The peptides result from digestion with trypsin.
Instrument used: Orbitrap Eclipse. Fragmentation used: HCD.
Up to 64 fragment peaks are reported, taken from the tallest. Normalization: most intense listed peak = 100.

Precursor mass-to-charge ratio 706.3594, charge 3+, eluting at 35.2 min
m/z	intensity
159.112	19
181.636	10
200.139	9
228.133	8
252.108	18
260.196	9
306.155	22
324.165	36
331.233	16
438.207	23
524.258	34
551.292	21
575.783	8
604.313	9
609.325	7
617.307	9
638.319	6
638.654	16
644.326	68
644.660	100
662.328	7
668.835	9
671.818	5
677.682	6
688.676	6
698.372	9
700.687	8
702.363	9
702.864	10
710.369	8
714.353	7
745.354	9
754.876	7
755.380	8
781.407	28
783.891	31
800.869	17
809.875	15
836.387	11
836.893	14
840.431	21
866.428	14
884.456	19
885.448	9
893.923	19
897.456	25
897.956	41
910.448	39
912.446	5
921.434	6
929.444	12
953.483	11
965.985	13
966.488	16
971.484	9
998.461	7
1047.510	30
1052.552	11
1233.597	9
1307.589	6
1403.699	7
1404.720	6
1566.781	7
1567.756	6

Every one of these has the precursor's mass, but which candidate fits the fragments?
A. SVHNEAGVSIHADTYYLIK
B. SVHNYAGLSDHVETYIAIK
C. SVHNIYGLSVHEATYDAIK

C

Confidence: very high, 99%
Peak identities:
* 159.112 = a_2
* 200.139 = int(NI-CO)
* 228.133 = int(NI)
* 252.108 = int(HN)
* 260.196 = y_2
* 306.155 = b_3-H2O
* 324.165 = b_3
* 331.233 = y_3
* 438.207 = b_4
* 524.258 = y_9(2+)
* 551.292 = b_5
* 604.313 = b_11(2+)
* 609.325 = y_5
* 617.307 = y_11(2+)
* 644.326 = y_17(3+)
* 644.660 = y_17(3+) M+1
* 668.835 = b_12(2+)
* 700.687 = parent-NH3(3+)
* 702.363 = y_13(2+)
* 702.864 = y_13(2+) M+1
* 710.369 = y_6
* 714.353 = b_6
* 754.876 = b_14(2+)
* 755.380 = b_14(2+) M+1
* 781.407 = y_7
* 783.891 = y_14(2+)
* 840.431 = y_15(2+)
* 884.456 = b_8
* 893.923 = b_16(2+)
* 897.456 = y_16(2+)
* 897.956 = y_16(2+) M+1
* 910.448 = y_8
* 929.444 = b_17(2+)
* 953.483 = b_9-H2O
* 965.985 = y_17(2+)
* 966.488 = y_17(2+) M+1
* 971.484 = b_9
* 1047.510 = y_9
* 1052.552 = b_10-H2O
* 1233.597 = y_11
* 1403.699 = y_13
* 1566.781 = y_14